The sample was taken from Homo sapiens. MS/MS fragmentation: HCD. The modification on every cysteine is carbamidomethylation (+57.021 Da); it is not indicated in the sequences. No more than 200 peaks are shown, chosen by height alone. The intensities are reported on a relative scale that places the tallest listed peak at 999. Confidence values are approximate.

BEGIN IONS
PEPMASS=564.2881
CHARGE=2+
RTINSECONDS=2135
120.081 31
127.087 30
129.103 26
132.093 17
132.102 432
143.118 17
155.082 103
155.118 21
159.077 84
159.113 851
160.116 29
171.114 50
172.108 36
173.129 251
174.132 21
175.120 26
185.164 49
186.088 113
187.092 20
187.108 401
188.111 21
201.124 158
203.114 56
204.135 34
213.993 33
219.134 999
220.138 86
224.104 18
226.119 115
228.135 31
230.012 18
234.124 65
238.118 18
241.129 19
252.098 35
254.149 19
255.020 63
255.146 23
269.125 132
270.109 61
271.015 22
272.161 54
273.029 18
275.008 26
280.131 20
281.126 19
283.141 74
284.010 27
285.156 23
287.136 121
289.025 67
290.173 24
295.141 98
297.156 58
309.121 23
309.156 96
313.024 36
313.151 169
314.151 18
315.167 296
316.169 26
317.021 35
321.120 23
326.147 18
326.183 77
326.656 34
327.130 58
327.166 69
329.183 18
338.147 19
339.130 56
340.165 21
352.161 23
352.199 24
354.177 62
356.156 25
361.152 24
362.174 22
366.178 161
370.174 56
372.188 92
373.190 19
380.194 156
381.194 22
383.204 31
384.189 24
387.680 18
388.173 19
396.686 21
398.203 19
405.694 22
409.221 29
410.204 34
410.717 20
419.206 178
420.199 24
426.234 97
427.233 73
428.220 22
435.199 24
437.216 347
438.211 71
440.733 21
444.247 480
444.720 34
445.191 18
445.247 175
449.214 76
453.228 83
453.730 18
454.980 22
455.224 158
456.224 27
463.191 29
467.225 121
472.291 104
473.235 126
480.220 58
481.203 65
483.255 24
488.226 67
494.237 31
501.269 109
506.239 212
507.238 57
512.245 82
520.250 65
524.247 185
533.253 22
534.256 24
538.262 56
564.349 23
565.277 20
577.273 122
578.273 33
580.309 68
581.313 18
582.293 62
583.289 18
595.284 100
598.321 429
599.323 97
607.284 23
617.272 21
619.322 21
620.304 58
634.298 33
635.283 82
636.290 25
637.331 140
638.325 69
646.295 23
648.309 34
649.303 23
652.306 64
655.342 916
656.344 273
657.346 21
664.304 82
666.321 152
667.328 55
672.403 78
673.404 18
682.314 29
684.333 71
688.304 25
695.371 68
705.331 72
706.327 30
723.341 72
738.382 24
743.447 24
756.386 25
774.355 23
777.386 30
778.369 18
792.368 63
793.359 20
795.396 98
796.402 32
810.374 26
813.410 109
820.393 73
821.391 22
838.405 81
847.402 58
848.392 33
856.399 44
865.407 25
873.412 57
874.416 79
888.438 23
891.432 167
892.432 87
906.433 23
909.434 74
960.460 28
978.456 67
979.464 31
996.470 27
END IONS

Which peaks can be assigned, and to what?
132.102 [y1] | 219.134 [y2] | 290.173 [y3] | 444.247 [y5] | 501.269 [y6] | 598.321 [y7] | 655.342 [y8] | 756.386 [y9] | 813.410 [y10] | 187.108 [b2] | 315.167 [b3] | 372.188 [b4] | 473.235 [b5] | 684.333 [b8] | 838.405 [b10] | 996.470 [b12] | 201.124 [y2-H2O] | 272.161 [y3-H2O] | 329.183 [y4-H2O] | 426.234 [y5-H2O] | 483.255 [y6-H2O] | 580.309 [y7-H2O] | 637.331 [y8-H2O] | 738.382 [y9-H2O] | 795.396 [y10-H2O] | 297.156 [b3-H2O] | 354.177 [b4-H2O] | 455.224 [b5-H2O] | 512.245 [b6-H2O] | 666.321 [b8-H2O] | 820.393 [b10-H2O] | 891.432 [b11-H2O] | 159.113 [a2] | 127.087 [int GP-CO] | 155.082 [int GP] | 159.077 [int GT] | 186.088 [int QG] | 226.119 [int PGA] | 228.135 [int VQ] | 269.125 [int QGT-H2O] | 283.141 [int GPGA] | 285.156 [int VQG] | 287.136 [int QGT] | 309.156 [int GPGP] | 313.151 [int GTGP] | 380.194 [int PGPGA] | 467.225 [int PGPGAS] | 160.116 [a2 isotope] | 187.092 [int QG isotope] | 188.111 [b2 isotope] | 220.138 [y2 isotope] | 316.169 [b3 isotope] | 373.190 [b4 isotope] | 381.194 [int PGPGA isotope] | 445.247 [y5 isotope] | 456.224 [b5-H2O isotope] | 581.313 [y7-H2O isotope] | 599.323 [y7 isotope] | 656.344 [y8 isotope] | 657.346 [y8 2nd isotope] | 667.328 [b8-H2O isotope] | 796.402 [y10-H2O isotope] | 821.391 [b10-H2O isotope] | 892.432 [b11-H2O isotope]

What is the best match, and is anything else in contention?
{"SVQGTGPGPGASL": "99%"}

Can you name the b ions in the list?
b2, b3, b4, b5, b8, b10 and b12.